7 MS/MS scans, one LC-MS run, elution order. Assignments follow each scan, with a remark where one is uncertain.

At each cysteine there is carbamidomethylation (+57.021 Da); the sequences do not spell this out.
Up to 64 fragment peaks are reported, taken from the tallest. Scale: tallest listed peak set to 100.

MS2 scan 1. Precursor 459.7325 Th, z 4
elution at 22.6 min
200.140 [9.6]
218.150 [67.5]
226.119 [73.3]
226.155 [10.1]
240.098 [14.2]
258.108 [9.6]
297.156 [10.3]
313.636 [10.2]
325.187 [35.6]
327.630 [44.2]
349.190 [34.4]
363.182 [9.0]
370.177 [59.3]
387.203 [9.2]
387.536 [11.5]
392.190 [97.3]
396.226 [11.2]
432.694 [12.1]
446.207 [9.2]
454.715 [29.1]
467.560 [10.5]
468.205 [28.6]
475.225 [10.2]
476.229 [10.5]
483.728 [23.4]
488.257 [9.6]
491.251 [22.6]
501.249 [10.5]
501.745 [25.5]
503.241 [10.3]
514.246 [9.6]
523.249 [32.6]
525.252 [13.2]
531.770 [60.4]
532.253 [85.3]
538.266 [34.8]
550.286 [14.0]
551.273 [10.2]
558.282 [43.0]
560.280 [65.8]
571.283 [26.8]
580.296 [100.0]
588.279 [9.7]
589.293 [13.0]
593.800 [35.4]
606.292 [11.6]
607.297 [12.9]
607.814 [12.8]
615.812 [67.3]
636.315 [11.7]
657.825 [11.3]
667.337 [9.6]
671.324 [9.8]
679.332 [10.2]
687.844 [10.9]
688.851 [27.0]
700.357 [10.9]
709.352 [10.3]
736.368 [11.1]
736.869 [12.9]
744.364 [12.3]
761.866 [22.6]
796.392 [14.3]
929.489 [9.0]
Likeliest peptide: no confident match

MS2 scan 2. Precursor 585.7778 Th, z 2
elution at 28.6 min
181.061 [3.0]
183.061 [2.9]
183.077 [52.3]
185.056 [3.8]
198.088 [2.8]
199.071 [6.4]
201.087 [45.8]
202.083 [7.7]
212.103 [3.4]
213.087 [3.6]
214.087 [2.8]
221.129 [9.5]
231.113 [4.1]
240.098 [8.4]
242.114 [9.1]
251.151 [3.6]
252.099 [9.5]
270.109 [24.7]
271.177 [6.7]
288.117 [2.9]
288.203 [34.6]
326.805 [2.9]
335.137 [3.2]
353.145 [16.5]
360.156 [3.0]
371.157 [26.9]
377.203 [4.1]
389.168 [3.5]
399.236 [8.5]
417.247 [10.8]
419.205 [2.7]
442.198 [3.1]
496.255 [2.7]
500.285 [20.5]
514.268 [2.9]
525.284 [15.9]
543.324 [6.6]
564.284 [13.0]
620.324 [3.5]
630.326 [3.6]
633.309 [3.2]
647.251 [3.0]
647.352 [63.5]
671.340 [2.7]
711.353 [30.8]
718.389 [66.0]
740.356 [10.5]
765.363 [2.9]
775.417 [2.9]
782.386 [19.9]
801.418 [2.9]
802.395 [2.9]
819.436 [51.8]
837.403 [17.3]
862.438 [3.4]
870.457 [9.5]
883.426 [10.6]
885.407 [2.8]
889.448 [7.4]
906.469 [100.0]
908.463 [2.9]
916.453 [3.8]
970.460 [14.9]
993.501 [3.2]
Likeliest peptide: (+26)-SSSTAYMELR
Match confidence: probable
Other contenders: none close
Fragment matches: y2 = 288.203, y3 = 417.247, y5 = 711.353, y6 = 782.386, y7 = 883.426, y8 = 970.460, b2 = 201.087, b3 = 288.117, b4 = 389.168, y2-NH3 = 271.177, y3-H2O = 399.236, y6-NH3 = 765.363, b2-H2O = 183.077, b3-H2O = 270.109, b4-H2O = 371.157, b5-H2O = 442.198

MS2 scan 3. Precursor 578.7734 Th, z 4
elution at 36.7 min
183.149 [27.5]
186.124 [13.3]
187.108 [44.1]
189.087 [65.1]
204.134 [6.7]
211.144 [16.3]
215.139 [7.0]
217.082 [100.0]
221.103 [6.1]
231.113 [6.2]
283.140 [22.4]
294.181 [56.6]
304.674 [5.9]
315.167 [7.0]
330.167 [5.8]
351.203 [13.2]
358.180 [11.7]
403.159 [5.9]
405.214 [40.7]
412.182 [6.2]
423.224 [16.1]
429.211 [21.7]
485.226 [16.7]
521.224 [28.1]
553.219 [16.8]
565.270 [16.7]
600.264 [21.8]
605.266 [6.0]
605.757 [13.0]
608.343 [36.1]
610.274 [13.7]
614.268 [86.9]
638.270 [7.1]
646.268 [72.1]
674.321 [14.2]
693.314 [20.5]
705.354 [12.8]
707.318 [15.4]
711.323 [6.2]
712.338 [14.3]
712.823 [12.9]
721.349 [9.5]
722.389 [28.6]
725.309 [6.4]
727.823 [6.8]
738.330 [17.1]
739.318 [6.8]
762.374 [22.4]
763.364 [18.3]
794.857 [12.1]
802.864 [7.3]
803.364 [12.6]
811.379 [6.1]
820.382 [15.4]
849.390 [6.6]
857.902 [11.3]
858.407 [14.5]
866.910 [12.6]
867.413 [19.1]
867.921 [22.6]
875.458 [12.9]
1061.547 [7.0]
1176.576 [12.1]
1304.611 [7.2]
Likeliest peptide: SVSELPIM(ox)HQDWLNGKEFK with a potassium ion in place of a proton (+37.956 Da) (unlocalised)
Match confidence: outside chance
Other contenders: SVSELPIMHQDW(ox)LNGKEFK and a potassium ion in place of a proton (+37.956 Da), position not fixed by the fragments [outside chance]
The fragments leave the site open.
Fragment matches (first sequence): y2 = 294.181, y3 = 423.224, y5 = 608.343, y5++ = 304.674, y6 = 722.389, b2 = 187.108, b11++ = 646.268, b12++ = 739.318, y3-H2O = 405.214, y6-NH3 = 705.354, y11-H2O++ = 711.323, internal GKE = 315.167, internal SEL = 330.167, internal PIM(ox) = 358.180, internal NGKE = 429.211

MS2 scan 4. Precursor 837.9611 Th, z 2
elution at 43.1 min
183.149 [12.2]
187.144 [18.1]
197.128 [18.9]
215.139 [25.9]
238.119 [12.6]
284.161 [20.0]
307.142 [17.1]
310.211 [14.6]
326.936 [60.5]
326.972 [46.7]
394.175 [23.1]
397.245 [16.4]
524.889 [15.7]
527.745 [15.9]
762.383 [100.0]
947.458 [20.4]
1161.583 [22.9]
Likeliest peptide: LTLSVTIGQPASISCK
Match confidence: probable
Other contenders: none close
Fragment matches: y2 = 307.142, y3 = 394.175, y7 = 762.383, y9 = 947.458, y11 = 1161.583, b2 = 215.139, b2-H2O = 197.128, b3-H2O = 310.211, b4-H2O = 397.245, a2 = 187.144

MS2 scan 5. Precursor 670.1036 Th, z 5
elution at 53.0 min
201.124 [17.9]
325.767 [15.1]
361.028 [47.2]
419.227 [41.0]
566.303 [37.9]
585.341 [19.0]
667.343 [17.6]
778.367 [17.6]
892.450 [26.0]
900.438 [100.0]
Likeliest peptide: ISSLEDEDM(ox)ATYFCLQHSYLPYTFGGGTK
Match confidence: uncertain
Other contenders: none close
Fragment matches: y5 = 419.227, y7 = 667.343, b2 = 201.124

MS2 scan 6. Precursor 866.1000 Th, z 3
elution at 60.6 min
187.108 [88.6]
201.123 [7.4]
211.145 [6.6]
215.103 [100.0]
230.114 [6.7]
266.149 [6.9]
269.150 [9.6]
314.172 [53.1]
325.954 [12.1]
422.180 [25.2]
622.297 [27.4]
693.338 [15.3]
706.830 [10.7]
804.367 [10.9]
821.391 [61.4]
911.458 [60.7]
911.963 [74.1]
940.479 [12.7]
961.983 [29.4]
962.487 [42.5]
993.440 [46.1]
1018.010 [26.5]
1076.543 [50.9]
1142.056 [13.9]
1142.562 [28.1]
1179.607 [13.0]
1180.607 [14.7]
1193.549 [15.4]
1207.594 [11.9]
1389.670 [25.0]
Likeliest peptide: unknown

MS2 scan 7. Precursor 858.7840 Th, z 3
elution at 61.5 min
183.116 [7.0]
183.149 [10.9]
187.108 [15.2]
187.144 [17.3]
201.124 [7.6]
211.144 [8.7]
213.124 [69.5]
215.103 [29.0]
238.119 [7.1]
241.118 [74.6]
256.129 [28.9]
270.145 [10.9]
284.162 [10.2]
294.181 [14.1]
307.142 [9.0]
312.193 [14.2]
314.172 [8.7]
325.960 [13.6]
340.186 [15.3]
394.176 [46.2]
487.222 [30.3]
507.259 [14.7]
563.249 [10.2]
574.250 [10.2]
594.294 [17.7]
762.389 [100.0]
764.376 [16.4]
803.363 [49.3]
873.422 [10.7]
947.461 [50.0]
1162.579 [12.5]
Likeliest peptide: DVVM(ox)TQTPLTLSVIIGQPASISCK
Match confidence: probable
Other contenders: none close
Fragment matches: y2 = 307.142, y3 = 394.176, y4 = 507.259, y5 = 594.294, y7 = 762.389, y9 = 947.461, b2 = 215.103, b3 = 314.172, y8-NH3 = 873.422, a2 = 187.108, internal PL-CO = 183.149, internal LS = 201.124, internal PL = 211.144, internal PAS-H2O = 238.119, internal PAS = 256.129, internal TPL-H2O = 294.181, internal TPL = 312.193

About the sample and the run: Proteins were cut into peptides with trypsin. Fragmentation: HCD; instrument: Q Exactive.